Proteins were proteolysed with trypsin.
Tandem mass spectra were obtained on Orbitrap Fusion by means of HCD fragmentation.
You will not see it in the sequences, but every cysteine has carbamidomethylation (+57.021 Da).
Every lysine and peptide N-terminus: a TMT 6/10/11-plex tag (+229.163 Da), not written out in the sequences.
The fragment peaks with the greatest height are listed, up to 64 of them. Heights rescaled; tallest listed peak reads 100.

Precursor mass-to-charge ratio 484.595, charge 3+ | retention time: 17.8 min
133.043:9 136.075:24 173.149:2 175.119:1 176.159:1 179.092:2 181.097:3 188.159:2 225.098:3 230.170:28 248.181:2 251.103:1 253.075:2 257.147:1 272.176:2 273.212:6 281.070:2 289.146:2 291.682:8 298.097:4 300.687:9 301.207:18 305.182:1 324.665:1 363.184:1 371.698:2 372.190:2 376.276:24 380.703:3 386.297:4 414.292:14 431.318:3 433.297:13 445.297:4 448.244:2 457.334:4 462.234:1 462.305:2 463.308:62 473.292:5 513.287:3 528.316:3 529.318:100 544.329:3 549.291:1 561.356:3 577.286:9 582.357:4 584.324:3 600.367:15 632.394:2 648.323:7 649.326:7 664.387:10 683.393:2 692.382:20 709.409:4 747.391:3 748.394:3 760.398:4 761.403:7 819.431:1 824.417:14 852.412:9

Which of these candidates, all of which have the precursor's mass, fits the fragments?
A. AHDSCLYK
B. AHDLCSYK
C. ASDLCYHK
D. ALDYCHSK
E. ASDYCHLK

ALDYCHSK, listed as D. Compare the matched b and y ions: 2 for A, 2 for B, 2 for C, 12 for D and 2 for E.

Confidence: near certain
Peak annotations: y1 376.28, y2 463.31, y3 600.37, y3^2 300.69, y4 760.40, y4^2 380.70, y5^2 462.23, b1 301.21, b2 414.29, b3 529.32, b4 692.38, b5 852.41, y2-H2O 445.30, y3-H2O 582.36, y3-H2O^2 291.68, y4-H2O^2 371.70, y4-NH3^2 372.19, a1 273.21, a2 386.30, a4 664.39, a5 824.42, int(HS) 225.10, int(CH) 298.10, imm. C(cam) 133.04, imm. Y 136.08, cleaved tag 230.17